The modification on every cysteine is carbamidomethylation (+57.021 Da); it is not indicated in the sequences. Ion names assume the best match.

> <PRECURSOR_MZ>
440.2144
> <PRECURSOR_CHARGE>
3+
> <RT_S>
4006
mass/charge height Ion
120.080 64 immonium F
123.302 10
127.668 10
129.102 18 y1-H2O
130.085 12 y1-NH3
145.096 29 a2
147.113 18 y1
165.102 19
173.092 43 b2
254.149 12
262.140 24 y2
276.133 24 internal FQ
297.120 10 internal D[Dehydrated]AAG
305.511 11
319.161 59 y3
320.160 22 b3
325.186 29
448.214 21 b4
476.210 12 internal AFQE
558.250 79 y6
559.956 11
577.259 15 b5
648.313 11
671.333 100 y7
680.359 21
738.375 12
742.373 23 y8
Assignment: TAFQEALD[Dehydrated]AAGDK
P(correct): 0.85
Molecular formula: C57H87N15O21 | Precursor error: +1.0 ppm | Intensity explained: 80% | From protein: Thioredoxin (TXN, P10599) | Protein positions: 9-21 | Observed mass: 1317.621 Da | Order taken from the database: T1-A2, D8-A10

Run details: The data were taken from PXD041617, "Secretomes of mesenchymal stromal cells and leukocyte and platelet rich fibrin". The sample is from Homo sapiens. Sample details: material: L-PRF conditioned medium; extract: conditioned medium, 3 kDa ultrafiltration. Peptides were produced with trypsin as the protease. Note that the data were acquired on LTQ Orbitrap Elite with HCD fragmentation.